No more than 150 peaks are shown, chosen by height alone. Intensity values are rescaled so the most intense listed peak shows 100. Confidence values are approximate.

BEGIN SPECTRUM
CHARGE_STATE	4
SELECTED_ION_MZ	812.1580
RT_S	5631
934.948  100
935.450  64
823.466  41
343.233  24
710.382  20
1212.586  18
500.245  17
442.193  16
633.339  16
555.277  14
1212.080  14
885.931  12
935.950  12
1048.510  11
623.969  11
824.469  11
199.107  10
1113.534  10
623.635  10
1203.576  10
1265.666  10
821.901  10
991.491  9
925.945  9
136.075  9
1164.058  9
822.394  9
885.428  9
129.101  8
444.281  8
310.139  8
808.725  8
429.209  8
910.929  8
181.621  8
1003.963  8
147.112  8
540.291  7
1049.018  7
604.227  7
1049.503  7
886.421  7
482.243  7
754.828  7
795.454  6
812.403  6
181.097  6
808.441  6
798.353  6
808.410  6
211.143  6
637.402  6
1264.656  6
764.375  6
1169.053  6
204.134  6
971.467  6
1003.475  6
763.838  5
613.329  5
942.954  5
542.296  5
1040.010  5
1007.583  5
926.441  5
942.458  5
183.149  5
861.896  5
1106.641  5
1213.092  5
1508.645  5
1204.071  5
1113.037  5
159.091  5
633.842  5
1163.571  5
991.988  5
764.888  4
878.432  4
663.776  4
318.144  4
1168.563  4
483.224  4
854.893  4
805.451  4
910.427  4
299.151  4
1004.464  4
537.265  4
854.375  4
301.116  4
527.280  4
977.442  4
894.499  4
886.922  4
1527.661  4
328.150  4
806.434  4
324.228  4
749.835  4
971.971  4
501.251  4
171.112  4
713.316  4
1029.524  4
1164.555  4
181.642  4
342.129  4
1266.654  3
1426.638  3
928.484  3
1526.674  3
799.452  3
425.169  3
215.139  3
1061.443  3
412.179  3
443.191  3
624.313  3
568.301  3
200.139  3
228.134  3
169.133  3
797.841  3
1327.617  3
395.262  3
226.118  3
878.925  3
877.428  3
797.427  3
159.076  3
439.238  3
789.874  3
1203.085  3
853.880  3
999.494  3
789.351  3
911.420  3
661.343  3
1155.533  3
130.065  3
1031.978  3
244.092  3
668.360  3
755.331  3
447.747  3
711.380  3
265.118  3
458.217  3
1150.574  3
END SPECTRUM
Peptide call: DANKAPILPTENLPEDFDWRDHGAVTPVK
Reliability: 99%
Precursor error: -3.8 ppm
Share of listed intensity explained: 61%
Backbone bonds with an ion: 15 of 28
Order not fixed by the main ion series: D1-N3, P9-T10, P14-E15, D16-D18, W19-V25, P27-V28
Peak labels:
- 129.101: y1-H2O
- 147.112: y1
- 159.076: a2
- 159.091: immonium W
- 171.112: internal AV
- 181.097: internal PT-H2O
- 183.149: internal PI-CO
- 199.107: internal PT
- 200.139: internal KA
- 211.143: internal PI
- 228.134: internal NL
- 244.092: internal EN
- 299.151: b6++
- 301.116: b3
- 310.139: internal PTE-H2O
- 324.228: internal PIL
- 328.150: internal PTE
- 342.129: internal PED
- 343.233: y3
- 395.262: internal APIL
- 412.179: b4-NH3
- 429.209: b4
- 442.193: internal PTEN
- 444.281: y4
- 458.217: internal DWR
- 483.224: b5-NH3
- 500.245: b5
- 501.251: b5 13C
- 555.277: internal PTENL
- 604.227: internal PEDFD
- 623.635: y16+++
- 623.969: y16+++ 13C
- 624.313: b12-NH3++
- 633.339: y11++
- 633.842: y11++ 13C
- 710.382: b7
- 711.380: b7 13C
- 805.451: b8-H2O
- 806.434: b8-NH3
- 821.901: y14++
- 823.466: b8
- 824.469: b8 13C
- 925.945: y16-H2O++
- 926.441: y16-H2O++ 13C
- 934.948: y16++
- 935.450: y16++ 13C
- 935.950: y16++ 13C2
- 991.491: y17++
- 991.988: y17++ 13C
- 1048.510: y18++
- 1049.018: y18++ 13C
- 1113.037: y19++
- 1113.534: y19++ 13C
- 1203.085: y21-H2O++
- 1203.576: y21-NH3++
- 1204.071: y21-NH3++ 13C
- 1212.080: y21++
- 1212.586: y21++ 13C
- 1213.092: y21++ 13C2
- 1264.656: b12
- 1265.666: y11

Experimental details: Sample source (organism): Arabidopsis thaliana. Conditions of this sample: genotype: DCS3 overexpression (HA tag); treatment: immunoprecipitation bait DCS3 (HA tag). Digest: trypsin. Acquired on Orbitrap Fusion with HCD.